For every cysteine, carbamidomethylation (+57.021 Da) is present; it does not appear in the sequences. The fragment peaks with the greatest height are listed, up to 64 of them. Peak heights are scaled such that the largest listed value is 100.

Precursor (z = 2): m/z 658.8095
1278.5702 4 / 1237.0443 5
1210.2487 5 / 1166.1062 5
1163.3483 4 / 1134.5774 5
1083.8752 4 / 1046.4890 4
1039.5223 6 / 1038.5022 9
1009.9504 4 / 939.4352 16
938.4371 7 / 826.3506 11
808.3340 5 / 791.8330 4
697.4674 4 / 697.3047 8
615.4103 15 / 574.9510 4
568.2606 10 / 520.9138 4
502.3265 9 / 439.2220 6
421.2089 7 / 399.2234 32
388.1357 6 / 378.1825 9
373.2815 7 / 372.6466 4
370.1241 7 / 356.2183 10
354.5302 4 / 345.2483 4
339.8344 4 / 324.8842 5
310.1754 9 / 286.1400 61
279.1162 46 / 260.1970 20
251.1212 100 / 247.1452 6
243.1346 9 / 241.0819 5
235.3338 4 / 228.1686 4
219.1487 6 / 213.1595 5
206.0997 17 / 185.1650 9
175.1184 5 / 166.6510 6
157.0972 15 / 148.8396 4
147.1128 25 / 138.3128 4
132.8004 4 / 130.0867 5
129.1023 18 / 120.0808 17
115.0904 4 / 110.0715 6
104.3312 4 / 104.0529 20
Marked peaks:
immonium M 104.0529
immonium F 120.0808
y1-H2O+ 129.1023
y1-NH3+ 130.0867
y1+ 147.1128
int(VL-CO) 185.1650
int(VL) 213.1595
int(FV-CO) 219.1487
int(LE) 243.1346
int(FV) 247.1452
a2+ 251.1212
b2+ 279.1162
y2+ 310.1754
int(EQ[Deamidated]E-H2O) 370.1241
b3+ 378.1825
int(EQ[Deamidated]E) 388.1357
y3-H2O+ 421.2089
y3+ 439.2220
y4+ 568.2606
y5+ 697.3047
y6-H2O+ 808.3340
y6+ 826.3506
y7+ 939.4352
y8+ 1038.5022
Peptide call: MFVLEQ[Deamidated]EEYK, 99%
Mods: deamidation on Q6
Formula: C60H89N11O20S
Theoretical neutral mass: 1315.6006 Da
Share of listed intensity explained: 53%
Bonds covered: 8 of 9
Observed mass: 1315.604 Da
Residues the ladder does not order: M1-F2

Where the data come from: This one is from Homo sapiens. Recorded for this sample: clinical group: histologically normal; time: adult; material: esophagus; extract: basic reversed-phase peptide fractionation; method: basic reversed-phase fractionation, LTQ Orbitrap Velos; fraction: 10. The data were collected using HCD fragmentation.